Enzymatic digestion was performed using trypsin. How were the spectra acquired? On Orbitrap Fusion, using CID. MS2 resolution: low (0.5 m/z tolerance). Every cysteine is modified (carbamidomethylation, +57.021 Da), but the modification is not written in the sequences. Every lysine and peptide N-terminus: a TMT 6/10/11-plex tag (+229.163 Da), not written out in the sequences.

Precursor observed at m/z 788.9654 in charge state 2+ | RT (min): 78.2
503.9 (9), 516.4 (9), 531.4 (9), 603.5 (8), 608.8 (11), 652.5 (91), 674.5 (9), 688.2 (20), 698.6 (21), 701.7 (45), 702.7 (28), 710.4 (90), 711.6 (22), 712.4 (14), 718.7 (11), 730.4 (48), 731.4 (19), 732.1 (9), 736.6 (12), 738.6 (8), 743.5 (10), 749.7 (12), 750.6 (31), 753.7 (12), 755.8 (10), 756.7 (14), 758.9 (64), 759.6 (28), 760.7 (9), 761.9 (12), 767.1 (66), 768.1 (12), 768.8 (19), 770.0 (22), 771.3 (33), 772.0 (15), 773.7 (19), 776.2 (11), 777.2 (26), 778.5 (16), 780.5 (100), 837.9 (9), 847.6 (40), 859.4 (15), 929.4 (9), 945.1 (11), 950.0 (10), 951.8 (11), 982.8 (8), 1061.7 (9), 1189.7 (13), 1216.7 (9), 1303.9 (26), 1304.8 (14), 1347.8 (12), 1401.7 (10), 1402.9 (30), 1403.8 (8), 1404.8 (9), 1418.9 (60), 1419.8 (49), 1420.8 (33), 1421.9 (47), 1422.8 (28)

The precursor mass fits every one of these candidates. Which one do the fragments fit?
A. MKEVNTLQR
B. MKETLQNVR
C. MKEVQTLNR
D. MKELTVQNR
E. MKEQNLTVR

B. The counts of b and y ions that match are 8 for A, 14 for B, 8 for C, 11 for D and 10 for E.

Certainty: 99%
What each peak is: 516.4 y4 | 730.4 y6 | 859.4 y7 | 1216.7 y8 | 718.7 b2 | 847.6 b3 | 1061.7 b5 | 1189.7 b6 | 1303.9 b7 | 652.5 b7(2+) | 1402.9 b8 | 731.4 y6 M+1 | 1304.8 b7 M+1 | 1403.8 b8 M+1